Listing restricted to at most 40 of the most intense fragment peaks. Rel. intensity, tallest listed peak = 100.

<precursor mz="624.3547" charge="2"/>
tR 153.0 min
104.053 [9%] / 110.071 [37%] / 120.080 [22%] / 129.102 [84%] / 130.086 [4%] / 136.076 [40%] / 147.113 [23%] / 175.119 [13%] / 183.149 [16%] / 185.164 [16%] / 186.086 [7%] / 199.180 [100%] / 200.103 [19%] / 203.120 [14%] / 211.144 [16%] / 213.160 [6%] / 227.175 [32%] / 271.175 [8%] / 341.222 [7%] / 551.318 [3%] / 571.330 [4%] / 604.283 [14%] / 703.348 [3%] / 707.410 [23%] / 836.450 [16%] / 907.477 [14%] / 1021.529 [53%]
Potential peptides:
1) LINAEGVASFVK, probability 99%
Modifications: none
Chemical formula: C57H94N14O17
Error: +2.2 ppm
Bonds covered: 6 of 11
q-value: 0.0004
Neutral mass: 1246.695 Da
Residues the ladder does not order: G6-V7, A8-V11
Fragment ions:
y1 147.11
y5 551.32
y7 707.41
y8 836.45
y9 907.48
y10 1021.53
b2 227.18
b3 341.22
y1-H2O 129.10
y1-NH3 130.09
a2 199.18
NA internal 186.09
Imm-F 120.08

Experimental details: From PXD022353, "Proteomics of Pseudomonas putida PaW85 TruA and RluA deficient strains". The biological source of the sample is Pseudomonas putida KT2440. Sample conditions: strain: PaW85 (KT2440 isogenic); material: whole cells; genotype: wild type; medium: M9 glucose + casamino acids; time: mid-log phase. The protease here was trypsin. Data were collected on LTQ Orbitrap XL.